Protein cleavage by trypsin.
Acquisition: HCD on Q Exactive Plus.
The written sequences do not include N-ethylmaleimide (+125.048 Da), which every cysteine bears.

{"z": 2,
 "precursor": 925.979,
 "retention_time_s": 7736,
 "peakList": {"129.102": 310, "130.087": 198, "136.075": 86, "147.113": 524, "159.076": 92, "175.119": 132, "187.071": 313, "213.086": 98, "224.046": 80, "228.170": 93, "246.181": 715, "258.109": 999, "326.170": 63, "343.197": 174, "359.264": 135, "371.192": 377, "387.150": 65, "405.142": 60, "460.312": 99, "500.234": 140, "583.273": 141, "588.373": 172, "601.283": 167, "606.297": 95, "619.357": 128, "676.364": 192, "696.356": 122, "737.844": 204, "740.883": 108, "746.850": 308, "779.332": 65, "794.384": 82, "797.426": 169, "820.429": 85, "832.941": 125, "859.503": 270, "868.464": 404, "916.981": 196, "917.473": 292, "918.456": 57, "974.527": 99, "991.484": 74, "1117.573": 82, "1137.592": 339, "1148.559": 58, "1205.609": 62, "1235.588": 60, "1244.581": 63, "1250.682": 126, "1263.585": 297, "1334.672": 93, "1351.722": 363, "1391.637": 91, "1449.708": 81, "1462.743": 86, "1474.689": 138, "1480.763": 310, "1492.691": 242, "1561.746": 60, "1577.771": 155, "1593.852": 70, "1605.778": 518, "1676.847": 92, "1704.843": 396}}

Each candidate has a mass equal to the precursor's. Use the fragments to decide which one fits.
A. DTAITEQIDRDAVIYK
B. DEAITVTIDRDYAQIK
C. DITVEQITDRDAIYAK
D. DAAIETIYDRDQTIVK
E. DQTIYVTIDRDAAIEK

The answer is DAAIETIYDRDQTIVK, option D. The counts of b and y ions that match are 3 for A, 3 for B, 3 for C, 29 for D and 7 for E.

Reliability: almost certain
Assigned peaks: {"y1": 147.113, "y2": 246.181, "y3": 359.264, "y4": 460.312, "y5": 588.373, "y7": 859.503, "y8": 974.527, "y9": 1137.592, "y10": 1250.682, "y11": 1351.722, "y11++": 676.364, "y12": 1480.763, "y12++": 740.883, "y13": 1593.852, "y13++": 797.426, "y14++": 832.941, "y15++": 868.464, "b2": 187.071, "b3": 258.109, "b4": 371.192, "b5": 500.234, "b6": 601.283, "b10": 1148.559, "b11": 1263.585, "b12": 1391.637, "b13": 1492.691, "b13++": 746.850, "b14": 1605.778, "b15": 1704.843, "y1-H2O": 129.102, "y1-NH3": 130.087, "y2-H2O": 228.170, "y12-H2O": 1462.743, "b6-H2O": 583.273, "b7-H2O": 696.356, "b13-H2O": 1474.689, "b13-H2O++": 737.844, "b14-H2O++": 794.384, "a2": 159.076, "a4": 343.197, "a11": 1235.588, "a14": 1577.771, "a15": 1676.847, "parent-H2O++": 916.981, "parent-NH3++": 917.473, "immonium Y": 136.075}